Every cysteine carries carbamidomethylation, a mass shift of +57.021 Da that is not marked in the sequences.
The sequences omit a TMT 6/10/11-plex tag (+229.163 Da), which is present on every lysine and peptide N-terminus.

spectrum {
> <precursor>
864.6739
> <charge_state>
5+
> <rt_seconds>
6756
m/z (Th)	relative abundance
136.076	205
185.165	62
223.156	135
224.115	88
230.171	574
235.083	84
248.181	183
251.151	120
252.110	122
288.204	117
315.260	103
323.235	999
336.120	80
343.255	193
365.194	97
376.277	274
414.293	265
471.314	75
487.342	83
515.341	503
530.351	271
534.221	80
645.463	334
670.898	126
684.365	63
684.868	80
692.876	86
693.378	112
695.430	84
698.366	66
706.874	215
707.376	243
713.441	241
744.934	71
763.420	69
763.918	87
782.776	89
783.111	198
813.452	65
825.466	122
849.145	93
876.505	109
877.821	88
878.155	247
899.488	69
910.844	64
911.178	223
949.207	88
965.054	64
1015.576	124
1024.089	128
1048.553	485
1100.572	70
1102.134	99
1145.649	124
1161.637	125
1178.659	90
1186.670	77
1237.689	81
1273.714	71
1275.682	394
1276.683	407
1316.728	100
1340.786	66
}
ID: LATPTYGDLNHLVSATM[Oxidation]SGVTTSLRFPGQLNADLRK
Probability correct: 90%
Other contenders: none
Molecular formula: C184[13C]8H314N50[15N]2O58S | Theoretical neutral mass: 4318.3149 Da | Explained intensity: 66% | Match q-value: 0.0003 | From protein: Tubulin beta-3 chain (Tubb3, Q9ERD7) | Residues: 217-252 | Species: Mus musculus | Precursor neutral mass: 4318.333 Da | Order not shown by the fragments: P4-T5, G7-D8, V13-F26, P27-D33, L34-R35
Annotated peaks:
m/z 376.28: y1
m/z 645.46: y3
m/z 323.24: y3^2
m/z 1340.79: y10
m/z 670.90: y10^2
m/z 343.26: b1
m/z 414.29: b2
m/z 515.34: b3
m/z 713.44: b5
m/z 876.51: b6
m/z 1048.55: b8
m/z 1161.64: b9
m/z 1275.68: b10
m/z 706.87: b11^2
m/z 763.42: b12^2
m/z 695.43: b5-18
m/z 698.37: b11-17^2
m/z 315.26: a1
m/z 487.34: a3
m/z 223.16: internal HL-28
m/z 224.12: internal NH-28
m/z 251.15: internal HL
m/z 252.11: internal NH
m/z 336.12: internal YGD
m/z 365.19: internal LNH
m/z 534.22: internal PTYGD
m/z 136.08: immonium Y
m/z 230.17: whole tag
m/z 707.38: b11^2 iso1
m/z 763.92: b12^2 iso1
m/z 1276.68: b10 iso1

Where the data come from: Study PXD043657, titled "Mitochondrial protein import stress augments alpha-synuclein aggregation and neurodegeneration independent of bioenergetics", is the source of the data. The material is from Mus musculus. Sample conditions: material: spinal cord, Triton X-100 insoluble fraction; extract: 0.5% Triton X-100 insoluble fraction. Protein digestion was performed with trypsin. Spectra from Orbitrap Fusion Lumos.